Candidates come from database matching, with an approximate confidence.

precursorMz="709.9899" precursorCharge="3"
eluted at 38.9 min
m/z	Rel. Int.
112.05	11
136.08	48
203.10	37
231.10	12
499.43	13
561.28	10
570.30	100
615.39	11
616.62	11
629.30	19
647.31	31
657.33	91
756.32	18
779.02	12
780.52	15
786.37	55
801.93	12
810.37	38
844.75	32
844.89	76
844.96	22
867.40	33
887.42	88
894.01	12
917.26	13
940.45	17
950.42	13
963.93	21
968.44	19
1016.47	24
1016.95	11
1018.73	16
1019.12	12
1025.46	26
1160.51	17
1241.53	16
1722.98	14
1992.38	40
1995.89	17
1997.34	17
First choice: TRGGSTSYGTGSETESPRNPS (prob. 99%)
PTMs: none
Error: +0.7 ppm
Bond coverage: 11 of 20
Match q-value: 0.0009
Taxon: Homo sapiens
Precursor neutral mass: 2126.948 Da
Residues the ladder does not order: T1-S7, P17-N19, P20-S21
Ion assignments: 570.30 y5, 657.33 y6, 887.42 y8, 786.37 y7, 136.08 Imm-Y, 810.37 b8, 203.10 y2, 867.40 b9, 647.31 b7, 1025.46 b11, 1016.47 y9, 629.30 b7-H2O, 968.44 b10, 1160.51 y11, 940.45 a10, 1241.53 b13, 950.42 b10-H2O, 231.10 internal-ET

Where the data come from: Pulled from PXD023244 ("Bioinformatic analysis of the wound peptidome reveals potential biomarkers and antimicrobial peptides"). Sampled organism(s): Homo sapiens. Conditions of this sample: material: wound fluid; method: Q Exactive HF-X, label free, data-dependent acquisition. No digest: the peptides were measured without adding a protease.